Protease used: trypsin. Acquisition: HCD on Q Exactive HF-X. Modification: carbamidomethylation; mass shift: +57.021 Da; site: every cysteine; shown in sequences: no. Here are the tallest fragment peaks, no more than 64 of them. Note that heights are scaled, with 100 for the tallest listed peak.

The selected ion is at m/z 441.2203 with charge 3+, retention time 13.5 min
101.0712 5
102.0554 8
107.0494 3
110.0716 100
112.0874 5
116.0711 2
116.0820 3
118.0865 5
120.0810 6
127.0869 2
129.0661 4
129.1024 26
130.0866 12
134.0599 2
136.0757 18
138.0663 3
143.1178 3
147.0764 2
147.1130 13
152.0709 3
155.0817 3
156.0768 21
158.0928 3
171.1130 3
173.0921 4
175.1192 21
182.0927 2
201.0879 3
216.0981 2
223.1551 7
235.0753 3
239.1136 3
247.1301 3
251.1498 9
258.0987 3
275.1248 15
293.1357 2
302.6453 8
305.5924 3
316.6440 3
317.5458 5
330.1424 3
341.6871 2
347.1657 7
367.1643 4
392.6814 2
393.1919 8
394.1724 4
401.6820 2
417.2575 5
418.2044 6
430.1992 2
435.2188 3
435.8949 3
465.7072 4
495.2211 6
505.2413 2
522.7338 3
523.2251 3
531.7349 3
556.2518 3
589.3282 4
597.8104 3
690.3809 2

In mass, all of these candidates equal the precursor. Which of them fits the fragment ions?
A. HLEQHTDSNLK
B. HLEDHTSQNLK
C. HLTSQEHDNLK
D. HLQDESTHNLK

Candidate B, HLEDHTSQNLK. b and y ions matched in the spectrum: 3 for A, 8 for B, 3 for C and 3 for D.

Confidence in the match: 99%
What each peak is: immonium Q = 101.0712; immonium E = 102.0554; immonium H = 110.0716; y1-H2O = 129.1024; y1-NH3 = 130.0866; y1 = 147.1130; internal SQ = 216.0981; a2 = 223.1551; internal HT = 239.1136; b2 = 251.1498; b5^2 = 316.6440; internal SQN = 330.1424; b6^2 = 367.1643; b7-H2O^2 = 401.6820; p-H2O^3 = 435.2188; b8-H2O^2 = 465.7072; b4 = 495.2211; b9-H2O^2 = 522.7338; b9-NH3^2 = 523.2251; b9^2 = 531.7349; y5 = 589.3282; y6 = 690.3809